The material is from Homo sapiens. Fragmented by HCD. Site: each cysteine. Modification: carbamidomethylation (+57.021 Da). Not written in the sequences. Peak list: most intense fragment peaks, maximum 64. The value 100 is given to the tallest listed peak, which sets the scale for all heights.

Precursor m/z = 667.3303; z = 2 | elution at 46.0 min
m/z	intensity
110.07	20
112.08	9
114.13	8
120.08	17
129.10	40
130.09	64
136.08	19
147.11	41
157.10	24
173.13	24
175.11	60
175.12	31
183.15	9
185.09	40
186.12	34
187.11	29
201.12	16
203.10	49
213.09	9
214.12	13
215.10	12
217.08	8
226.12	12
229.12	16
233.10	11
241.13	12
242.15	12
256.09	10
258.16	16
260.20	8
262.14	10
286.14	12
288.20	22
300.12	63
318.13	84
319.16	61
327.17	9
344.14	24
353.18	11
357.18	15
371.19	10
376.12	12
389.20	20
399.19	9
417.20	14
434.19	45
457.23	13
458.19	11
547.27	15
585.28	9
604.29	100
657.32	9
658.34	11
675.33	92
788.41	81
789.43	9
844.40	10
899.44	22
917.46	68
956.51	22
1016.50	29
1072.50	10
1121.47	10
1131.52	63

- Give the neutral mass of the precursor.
  1332.646 Da, which is the difference m/z − 1.00728 multiplied by 2.

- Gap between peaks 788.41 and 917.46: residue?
  It works out to 129.05, which fits glutamate (E) (residue mass 129.04).

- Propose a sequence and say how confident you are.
  TTDVELAGLDGDK
Probability correct: 99%

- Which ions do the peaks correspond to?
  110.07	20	?
112.08	9	?
114.13	8	?
120.08	17	?
129.10	40	y1-H2O
130.09	64	y1-NH3
136.08	19	?
147.11	41	y1
157.10	24	?
173.13	24	?
175.11	60	a2
175.12	31	?
183.15	9	?
185.09	40	b2-H2O
186.12	34	?
187.11	29	DV-CO internal
201.12	16	VE-CO internal
203.10	49	b2
213.09	9	?
214.12	13	?
215.10	12	DV internal
217.08	8	TD internal
226.12	12	?
229.12	16	VE internal
233.10	11	?
241.13	12	?
242.15	12	LAG internal
256.09	10	?
258.16	16	?
260.20	8	?
262.14	10	y2
286.14	12	GLD internal
288.20	22	?
300.12	63	b3-H2O
318.13	84	b3
319.16	61	y3
327.17	9	?
344.14	24	DVE internal
353.18	11	?
357.18	15	AGLD internal
371.19	10	ELAG internal
376.12	12	?
389.20	20	a4
399.19	9	b4-H2O
417.20	14	b4
434.19	45	y4
457.23	13	DVEL internal
458.19	11	?
547.27	15	y5
585.28	9	?
604.29	100	y6
657.32	9	y7-H2O
658.34	11	?
675.33	92	y7
788.41	81	y8
789.43	9	?
844.40	10	?
899.44	22	y9-H2O
917.46	68	y9
956.51	22	?
1016.50	29	?
1072.50	10	?
1121.47	10	?
1131.52	63	?

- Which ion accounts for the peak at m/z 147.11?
  Peak at m/z 147.11, assigned y1: the last residue (K), charge 1+.